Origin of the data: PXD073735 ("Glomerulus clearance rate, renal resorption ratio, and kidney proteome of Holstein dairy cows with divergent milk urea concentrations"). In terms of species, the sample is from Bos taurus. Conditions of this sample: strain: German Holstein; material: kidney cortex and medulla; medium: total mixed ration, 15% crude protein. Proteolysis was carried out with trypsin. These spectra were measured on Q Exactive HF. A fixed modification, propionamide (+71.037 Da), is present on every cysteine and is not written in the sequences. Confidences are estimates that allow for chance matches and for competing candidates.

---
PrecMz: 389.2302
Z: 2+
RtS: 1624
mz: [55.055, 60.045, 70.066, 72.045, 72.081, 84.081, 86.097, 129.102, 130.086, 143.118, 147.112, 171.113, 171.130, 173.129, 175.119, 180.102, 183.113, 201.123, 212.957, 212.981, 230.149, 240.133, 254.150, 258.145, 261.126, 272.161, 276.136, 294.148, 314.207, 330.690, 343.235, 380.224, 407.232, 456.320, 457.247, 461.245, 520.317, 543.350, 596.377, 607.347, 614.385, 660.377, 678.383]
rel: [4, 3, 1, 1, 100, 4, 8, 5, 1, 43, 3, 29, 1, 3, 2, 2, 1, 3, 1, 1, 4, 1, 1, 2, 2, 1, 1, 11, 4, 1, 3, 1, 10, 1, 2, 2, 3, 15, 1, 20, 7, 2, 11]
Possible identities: {"VASLLM(+15.99)K": 0.99}
Chemical formula: C34H64N8O10S
Calculated mass: 776.4466 Da
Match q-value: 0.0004
Neutral mass: 776.446 Da
Fragment annotation:
mz,ion
60.045,Imm-S
72.081,Imm-V
84.081,Imm-K-17
86.097,Imm-L/I
129.102,y1-18
130.086,y1-17
143.118,a2
147.112,y1
171.113,b2
173.129,internal SL-28
183.113,internal SL-18
201.123,internal SL
230.149,a3
240.133,b3-18
254.150,internal ASL-18
258.145,b3
261.126,internal LM(+15.99)
272.161,internal ASL
276.136,y2-18
294.148,y2
314.207,internal SLL
330.690,y6-18^2
343.235,y3-64
380.224,prec-18^2
407.232,y3
456.320,y4-64
461.245,internal SLLM(+15.99)
520.317,y4
543.350,y5-64
607.347,y5
614.385,y6-64
660.377,y6-18
678.383,y6